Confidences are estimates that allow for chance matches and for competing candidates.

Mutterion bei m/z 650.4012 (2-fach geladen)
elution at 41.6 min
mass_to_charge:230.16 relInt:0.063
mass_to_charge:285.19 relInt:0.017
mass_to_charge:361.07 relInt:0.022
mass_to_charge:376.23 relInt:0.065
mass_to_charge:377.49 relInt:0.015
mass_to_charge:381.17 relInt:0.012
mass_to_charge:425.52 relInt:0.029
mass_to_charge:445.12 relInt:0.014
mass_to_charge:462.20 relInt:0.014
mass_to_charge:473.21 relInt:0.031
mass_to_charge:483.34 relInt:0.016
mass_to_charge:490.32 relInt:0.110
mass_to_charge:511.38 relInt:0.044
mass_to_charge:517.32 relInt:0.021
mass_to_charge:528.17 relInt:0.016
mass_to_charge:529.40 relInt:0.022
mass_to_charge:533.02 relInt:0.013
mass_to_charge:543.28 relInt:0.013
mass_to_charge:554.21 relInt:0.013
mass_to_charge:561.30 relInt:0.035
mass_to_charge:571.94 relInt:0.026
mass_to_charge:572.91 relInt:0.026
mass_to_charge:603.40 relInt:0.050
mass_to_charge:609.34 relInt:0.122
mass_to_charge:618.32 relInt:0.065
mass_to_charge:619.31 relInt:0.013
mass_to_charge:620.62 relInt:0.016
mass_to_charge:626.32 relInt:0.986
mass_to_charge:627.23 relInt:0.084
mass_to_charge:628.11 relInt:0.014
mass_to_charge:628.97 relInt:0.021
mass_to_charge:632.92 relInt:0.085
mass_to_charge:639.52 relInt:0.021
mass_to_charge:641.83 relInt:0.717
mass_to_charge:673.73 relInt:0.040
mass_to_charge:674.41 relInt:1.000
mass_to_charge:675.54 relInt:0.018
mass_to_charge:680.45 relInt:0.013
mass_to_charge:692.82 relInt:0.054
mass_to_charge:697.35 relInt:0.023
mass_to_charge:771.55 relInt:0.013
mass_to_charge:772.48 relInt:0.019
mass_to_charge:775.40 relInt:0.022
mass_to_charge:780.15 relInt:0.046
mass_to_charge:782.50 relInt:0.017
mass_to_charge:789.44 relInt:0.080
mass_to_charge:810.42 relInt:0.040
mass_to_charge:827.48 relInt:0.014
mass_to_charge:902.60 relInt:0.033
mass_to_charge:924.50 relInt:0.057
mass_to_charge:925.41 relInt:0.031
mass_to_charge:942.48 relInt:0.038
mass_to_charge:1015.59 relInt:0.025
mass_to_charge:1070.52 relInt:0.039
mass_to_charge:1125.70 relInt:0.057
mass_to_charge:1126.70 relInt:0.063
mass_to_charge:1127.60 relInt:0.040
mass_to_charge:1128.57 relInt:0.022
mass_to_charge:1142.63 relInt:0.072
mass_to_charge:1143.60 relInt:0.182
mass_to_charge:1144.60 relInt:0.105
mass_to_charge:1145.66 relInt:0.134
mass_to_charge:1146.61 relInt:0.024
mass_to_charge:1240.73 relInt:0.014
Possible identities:
  RQIIDAINK[TMT6plex]	confident, 99%
Intensity explained: 77%; Protein: Collagen alpha-3(VI) chain (COL6A3, P12111); Observed mass: 1298.788 Da; Residues the ladder does not order: none
Matched peaks:
mass_to_charge:230.16 relInt:0.063 assignment:n/a
mass_to_charge:285.19 relInt:0.017 assignment:n/a
mass_to_charge:361.07 relInt:0.022 assignment:n/a
mass_to_charge:376.23 relInt:0.065 assignment:y1
mass_to_charge:377.49 relInt:0.015 assignment:n/a
mass_to_charge:381.17 relInt:0.012 assignment:b3-NH3
mass_to_charge:425.52 relInt:0.029 assignment:n/a
mass_to_charge:445.12 relInt:0.014 assignment:n/a
mass_to_charge:462.20 relInt:0.014 assignment:n/a
mass_to_charge:473.21 relInt:0.031 assignment:y2-NH3
mass_to_charge:483.34 relInt:0.016 assignment:n/a
mass_to_charge:490.32 relInt:0.110 assignment:y2
mass_to_charge:511.38 relInt:0.044 assignment:b4
mass_to_charge:517.32 relInt:0.021 assignment:n/a
mass_to_charge:528.17 relInt:0.016 assignment:n/a
mass_to_charge:529.40 relInt:0.022 assignment:n/a
mass_to_charge:533.02 relInt:0.013 assignment:n/a
mass_to_charge:543.28 relInt:0.013 assignment:n/a
mass_to_charge:554.21 relInt:0.013 assignment:n/a
mass_to_charge:561.30 relInt:0.035 assignment:n/a
mass_to_charge:571.94 relInt:0.026 assignment:n/a
mass_to_charge:572.91 relInt:0.026 assignment:n/a
mass_to_charge:603.40 relInt:0.050 assignment:y3
mass_to_charge:609.34 relInt:0.122 assignment:b5-NH3
mass_to_charge:618.32 relInt:0.065 assignment:n/a
mass_to_charge:619.31 relInt:0.013 assignment:n/a
mass_to_charge:620.62 relInt:0.016 assignment:n/a
mass_to_charge:626.32 relInt:0.986 assignment:b5
mass_to_charge:627.23 relInt:0.084 assignment:b5 isotope
mass_to_charge:628.11 relInt:0.014 assignment:n/a
mass_to_charge:628.97 relInt:0.021 assignment:n/a
mass_to_charge:632.92 relInt:0.085 assignment:n/a
mass_to_charge:639.52 relInt:0.021 assignment:n/a
mass_to_charge:641.83 relInt:0.717 assignment:precursor-H2O++
mass_to_charge:673.73 relInt:0.040 assignment:n/a
mass_to_charge:674.41 relInt:1.000 assignment:y4
mass_to_charge:675.54 relInt:0.018 assignment:y4 isotope
mass_to_charge:680.45 relInt:0.013 assignment:n/a
mass_to_charge:692.82 relInt:0.054 assignment:n/a
mass_to_charge:697.35 relInt:0.023 assignment:b6
mass_to_charge:771.55 relInt:0.013 assignment:n/a
mass_to_charge:772.48 relInt:0.019 assignment:n/a
mass_to_charge:775.40 relInt:0.022 assignment:n/a
mass_to_charge:780.15 relInt:0.046 assignment:n/a
mass_to_charge:782.50 relInt:0.017 assignment:n/a
mass_to_charge:789.44 relInt:0.080 assignment:y5
mass_to_charge:810.42 relInt:0.040 assignment:b7
mass_to_charge:827.48 relInt:0.014 assignment:n/a
mass_to_charge:902.60 relInt:0.033 assignment:y6
mass_to_charge:924.50 relInt:0.057 assignment:b8
mass_to_charge:925.41 relInt:0.031 assignment:b8 isotope
mass_to_charge:942.48 relInt:0.038 assignment:n/a
mass_to_charge:1015.59 relInt:0.025 assignment:y7
mass_to_charge:1070.52 relInt:0.039 assignment:n/a
mass_to_charge:1125.70 relInt:0.057 assignment:y8-H2O
mass_to_charge:1126.70 relInt:0.063 assignment:y8-NH3
mass_to_charge:1127.60 relInt:0.040 assignment:y8-NH3 isotope
mass_to_charge:1128.57 relInt:0.022 assignment:n/a
mass_to_charge:1142.63 relInt:0.072 assignment:n/a
mass_to_charge:1143.60 relInt:0.182 assignment:y8
mass_to_charge:1144.60 relInt:0.105 assignment:y8 isotope
mass_to_charge:1145.66 relInt:0.134 assignment:n/a
mass_to_charge:1146.61 relInt:0.024 assignment:n/a
mass_to_charge:1240.73 relInt:0.014 assignment:n/a

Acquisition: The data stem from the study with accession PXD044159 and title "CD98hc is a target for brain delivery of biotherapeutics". Species of origin: Homo sapiens. The proteins were cleaved with trypsin. The spectra come from Orbitrap Fusion, and fragmentation was by CID. Fragment masses are of low resolution, good to about 0.5 m/z.